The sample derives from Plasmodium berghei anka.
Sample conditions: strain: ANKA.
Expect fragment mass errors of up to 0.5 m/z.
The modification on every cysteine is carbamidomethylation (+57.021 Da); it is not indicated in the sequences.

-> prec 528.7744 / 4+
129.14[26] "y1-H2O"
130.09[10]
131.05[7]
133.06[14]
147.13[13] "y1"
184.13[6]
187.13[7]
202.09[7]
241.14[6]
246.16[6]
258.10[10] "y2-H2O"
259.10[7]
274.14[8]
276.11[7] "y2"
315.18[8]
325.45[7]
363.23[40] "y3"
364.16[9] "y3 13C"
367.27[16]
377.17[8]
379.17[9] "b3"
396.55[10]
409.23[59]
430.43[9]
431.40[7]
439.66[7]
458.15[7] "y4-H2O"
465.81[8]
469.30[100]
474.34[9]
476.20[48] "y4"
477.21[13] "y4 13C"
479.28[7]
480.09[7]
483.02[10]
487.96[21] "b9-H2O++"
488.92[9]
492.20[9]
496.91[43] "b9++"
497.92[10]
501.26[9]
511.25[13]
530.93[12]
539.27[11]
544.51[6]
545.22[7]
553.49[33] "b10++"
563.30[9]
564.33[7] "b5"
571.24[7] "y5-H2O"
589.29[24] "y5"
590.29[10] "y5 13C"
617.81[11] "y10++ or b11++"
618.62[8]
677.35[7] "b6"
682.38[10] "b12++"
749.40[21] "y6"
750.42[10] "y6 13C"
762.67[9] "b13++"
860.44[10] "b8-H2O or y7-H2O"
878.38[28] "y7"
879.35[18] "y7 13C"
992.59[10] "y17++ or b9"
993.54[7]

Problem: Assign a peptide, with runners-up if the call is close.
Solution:
* KHLGQINSNLEECILSEK, 0.99